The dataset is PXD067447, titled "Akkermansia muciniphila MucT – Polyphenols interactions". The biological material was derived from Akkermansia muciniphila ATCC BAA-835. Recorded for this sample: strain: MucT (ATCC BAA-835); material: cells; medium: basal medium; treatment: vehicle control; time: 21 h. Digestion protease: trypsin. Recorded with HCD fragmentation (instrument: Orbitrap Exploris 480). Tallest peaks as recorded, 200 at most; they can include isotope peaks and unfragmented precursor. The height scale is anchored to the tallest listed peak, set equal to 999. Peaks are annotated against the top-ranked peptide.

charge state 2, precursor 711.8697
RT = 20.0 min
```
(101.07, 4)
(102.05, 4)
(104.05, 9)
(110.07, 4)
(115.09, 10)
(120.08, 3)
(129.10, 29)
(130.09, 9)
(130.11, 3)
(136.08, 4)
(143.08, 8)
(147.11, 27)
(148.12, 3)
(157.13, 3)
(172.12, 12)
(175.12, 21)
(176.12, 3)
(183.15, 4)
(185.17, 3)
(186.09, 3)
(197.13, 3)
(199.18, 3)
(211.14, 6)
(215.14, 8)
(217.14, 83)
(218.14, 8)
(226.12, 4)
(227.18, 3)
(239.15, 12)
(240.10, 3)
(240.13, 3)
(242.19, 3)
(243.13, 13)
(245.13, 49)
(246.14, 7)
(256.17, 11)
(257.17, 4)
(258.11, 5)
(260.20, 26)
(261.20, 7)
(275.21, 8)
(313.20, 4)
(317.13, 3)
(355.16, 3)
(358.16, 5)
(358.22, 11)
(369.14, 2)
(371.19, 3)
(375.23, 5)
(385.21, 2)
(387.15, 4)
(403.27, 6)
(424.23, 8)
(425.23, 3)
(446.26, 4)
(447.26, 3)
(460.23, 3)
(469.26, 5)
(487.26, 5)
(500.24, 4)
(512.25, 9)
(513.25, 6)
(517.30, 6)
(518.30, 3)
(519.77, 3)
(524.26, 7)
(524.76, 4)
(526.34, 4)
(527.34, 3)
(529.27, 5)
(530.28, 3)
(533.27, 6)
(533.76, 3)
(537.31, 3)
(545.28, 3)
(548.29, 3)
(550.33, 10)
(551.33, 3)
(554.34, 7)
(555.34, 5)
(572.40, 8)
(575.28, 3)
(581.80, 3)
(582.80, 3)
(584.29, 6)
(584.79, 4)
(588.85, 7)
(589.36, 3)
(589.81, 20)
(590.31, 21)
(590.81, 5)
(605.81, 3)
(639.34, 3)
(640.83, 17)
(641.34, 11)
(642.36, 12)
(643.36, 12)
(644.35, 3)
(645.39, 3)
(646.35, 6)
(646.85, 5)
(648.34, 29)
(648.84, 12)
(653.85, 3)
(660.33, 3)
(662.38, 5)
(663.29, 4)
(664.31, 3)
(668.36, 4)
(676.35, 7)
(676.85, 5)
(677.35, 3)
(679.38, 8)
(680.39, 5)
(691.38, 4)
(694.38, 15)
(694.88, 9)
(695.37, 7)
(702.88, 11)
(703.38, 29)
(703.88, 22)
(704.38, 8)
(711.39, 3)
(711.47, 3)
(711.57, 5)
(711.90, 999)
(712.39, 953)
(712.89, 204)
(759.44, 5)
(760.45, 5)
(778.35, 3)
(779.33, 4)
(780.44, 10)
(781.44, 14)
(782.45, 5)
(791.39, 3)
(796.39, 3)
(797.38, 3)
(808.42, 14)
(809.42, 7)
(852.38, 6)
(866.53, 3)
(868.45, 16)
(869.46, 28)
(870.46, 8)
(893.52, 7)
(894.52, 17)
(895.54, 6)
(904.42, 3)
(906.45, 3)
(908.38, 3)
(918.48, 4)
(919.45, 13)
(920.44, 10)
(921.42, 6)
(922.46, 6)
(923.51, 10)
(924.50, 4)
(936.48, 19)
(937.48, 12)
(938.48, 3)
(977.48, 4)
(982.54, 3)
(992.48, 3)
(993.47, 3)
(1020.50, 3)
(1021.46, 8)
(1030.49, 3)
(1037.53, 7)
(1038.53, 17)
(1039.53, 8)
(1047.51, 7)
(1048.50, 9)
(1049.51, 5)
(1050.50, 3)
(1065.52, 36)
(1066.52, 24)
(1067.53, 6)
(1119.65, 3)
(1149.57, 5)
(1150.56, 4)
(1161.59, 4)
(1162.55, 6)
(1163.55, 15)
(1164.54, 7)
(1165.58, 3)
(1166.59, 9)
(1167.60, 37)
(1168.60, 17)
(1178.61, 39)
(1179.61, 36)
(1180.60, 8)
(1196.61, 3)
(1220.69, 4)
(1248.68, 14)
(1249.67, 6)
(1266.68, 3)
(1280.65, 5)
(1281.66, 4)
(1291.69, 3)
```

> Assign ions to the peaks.
* 147.11 = y1
* 275.21 = y2
* 403.27 = y3
* 550.33 = y4
* 679.38 = y5
* 808.42 = y6
* 936.48 = y7
* 1065.52 = y8
* 533.27 = y8^2
* 1178.61 = y9
* 589.81 = y9^2
* 1291.69 = y10
* 646.35 = y10^2
* 245.13 = b2
* 358.22 = b3
* 487.26 = b4
* 129.10 = y1-H2O
* 130.09 = y1-NH3
* 791.39 = y6-NH3
* 918.48 = y7-H2O
* 919.45 = y7-NH3
* 460.23 = y7-NH3^2
* 1047.51 = y8-H2O
* 1048.50 = y8-NH3
* 524.26 = y8-H2O^2
* 1161.59 = y9-NH3
* 217.14 = a2
* 369.14 = int. EQE-H2O
* 371.19 = int. IEQ
* 387.15 = int. EQE
* 500.24 = int. IEQE
* 101.07 = immonium Q
* 102.05 = immonium E
* 104.05 = immonium M
* 120.08 = immonium F
* 130.11 = y1-H2O iso1
* 148.12 = y1 iso1
* 218.14 = a2 iso1
* 246.14 = b2 iso1
* 524.76 = y8-H2O^2 iso1
* 533.76 = y8^2 iso1
* 551.33 = y4 iso1
* 590.31 = y9^2 iso1
* 590.81 = y9^2 iso2
* 680.39 = y5 iso1
* 809.42 = y6 iso1
* 937.48 = y7 iso1
* 938.48 = y7 iso2
* 1049.51 = y8-NH3 iso1
* 1050.50 = y8-NH3 iso2
* 1066.52 = y8 iso1
* 1067.53 = y8 iso2
* 1179.61 = y9 iso1

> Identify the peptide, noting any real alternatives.
MIIEQEEFQKK
Confidence: confident, 99%
Probably mixed in: VRGQIPELPQER, 2+, precursor 711.40. Ions: y1 175.12, b3 313.20, y4 529.27, b5 554.34, y5 642.36, b7 780.44, y7 868.45, b8 893.52